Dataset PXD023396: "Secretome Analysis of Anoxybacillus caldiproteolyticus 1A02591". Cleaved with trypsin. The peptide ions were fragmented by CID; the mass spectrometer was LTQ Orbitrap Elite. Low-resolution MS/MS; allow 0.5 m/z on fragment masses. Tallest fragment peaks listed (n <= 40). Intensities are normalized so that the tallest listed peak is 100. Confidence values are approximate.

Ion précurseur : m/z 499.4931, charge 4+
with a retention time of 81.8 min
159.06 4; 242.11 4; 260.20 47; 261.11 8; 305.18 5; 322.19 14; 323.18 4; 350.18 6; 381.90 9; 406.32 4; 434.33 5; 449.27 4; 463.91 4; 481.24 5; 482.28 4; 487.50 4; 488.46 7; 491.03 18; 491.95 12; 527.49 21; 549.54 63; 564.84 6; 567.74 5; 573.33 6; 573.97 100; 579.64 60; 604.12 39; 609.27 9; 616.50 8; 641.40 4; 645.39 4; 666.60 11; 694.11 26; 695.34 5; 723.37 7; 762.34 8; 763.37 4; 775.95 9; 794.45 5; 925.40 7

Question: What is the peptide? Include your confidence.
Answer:
* WYADKDYADLLHEDIK - 0.99

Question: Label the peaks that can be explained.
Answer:
  242.11 y2-H2O
  260.20 y2
  322.19 a2
  350.18 b2
  434.33 y7 2+
  527.49 y9 2+
  549.54 y14 3+
  564.84 b9 2+
  579.64 b14 3+
  604.12 y15 3+
  609.27 y10 2+
  641.40 y5
  666.60 y11 2+
  762.34 b6-NH3
  763.37 b6-NH3 isotope

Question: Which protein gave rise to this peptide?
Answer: Small ribosomal subunit protein uS3 (rpsC, A0A7V9Z9Y4), residues 22 to 37.

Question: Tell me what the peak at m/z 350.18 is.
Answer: m/z 350.18 represents b2, namely the first 2 residues (WY), charge 1+.

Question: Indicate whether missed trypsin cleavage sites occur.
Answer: The number of missed sites is 1: after K5.